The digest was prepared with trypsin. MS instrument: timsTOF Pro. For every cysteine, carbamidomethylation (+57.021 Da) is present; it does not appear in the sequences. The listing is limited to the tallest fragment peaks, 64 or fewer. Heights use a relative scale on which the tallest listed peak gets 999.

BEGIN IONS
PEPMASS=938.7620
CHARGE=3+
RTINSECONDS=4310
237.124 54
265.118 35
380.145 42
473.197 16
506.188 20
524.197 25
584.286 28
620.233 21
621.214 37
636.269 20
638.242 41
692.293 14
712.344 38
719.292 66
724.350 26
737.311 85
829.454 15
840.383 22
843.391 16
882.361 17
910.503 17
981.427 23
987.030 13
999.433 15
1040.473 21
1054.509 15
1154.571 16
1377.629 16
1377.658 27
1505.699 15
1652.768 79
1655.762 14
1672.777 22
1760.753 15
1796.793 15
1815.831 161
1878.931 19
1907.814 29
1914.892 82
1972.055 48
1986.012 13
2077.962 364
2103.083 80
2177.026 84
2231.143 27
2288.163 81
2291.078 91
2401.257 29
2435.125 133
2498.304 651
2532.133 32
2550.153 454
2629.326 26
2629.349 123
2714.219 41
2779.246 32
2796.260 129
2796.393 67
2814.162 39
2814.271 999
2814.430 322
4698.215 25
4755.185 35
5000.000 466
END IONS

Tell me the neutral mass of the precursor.
2813.264 Da, found by subtracting 1.00728 from the m/z and multiplying the difference by 3.

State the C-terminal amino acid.
R (arginine).

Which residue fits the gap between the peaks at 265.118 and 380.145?
Peak-to-peak difference 115.027; matches aspartate (D), residue mass 115.027.

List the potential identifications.
TYDGSNVYVYFQHADITDSYSNVR (high)

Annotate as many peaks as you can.
237.12 [a2] | 265.12 [b2] | 380.15 [b3] | 506.19 [b5-H2O] | 524.20 [b5] | 620.23 [b6-H2O] | 621.21 [b6-NH3] | 638.24 [b6] | 737.31 [b7] | 840.38 [y7] | 882.36 [b8-H2O] | 981.43 [b9-H2O] | 999.43 [b9] | 1054.51 [y9] | 1377.63 [y12] | 1505.70 [y13] | 1652.77 [y14] | 1760.75 [b15] | 1815.83 [y15] | 1914.89 [y16] | 2077.96 [y17] | 2177.03 [y18] | 2291.08 [y19] | 2435.13 [y21] | 2532.13 [y22-H2O] | 2550.15 [y22] | 2814.27 [precursor]

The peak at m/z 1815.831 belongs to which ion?
For m/z 1815.831, the assignment is y15: the last 15 residues (YFQHADITDSYSNVR), charge 1+.

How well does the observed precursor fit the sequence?
That is an error of +2.6 ppm, since the calculated m/z is 938.7596.

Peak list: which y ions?
y7, y9, y12, y13, y14, y15, y16, y17, y18, y19, y21 and y22.

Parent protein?
Sodefrin repeats A (B3G3Z6), residues 577 to 600 (shared; other genes: 1).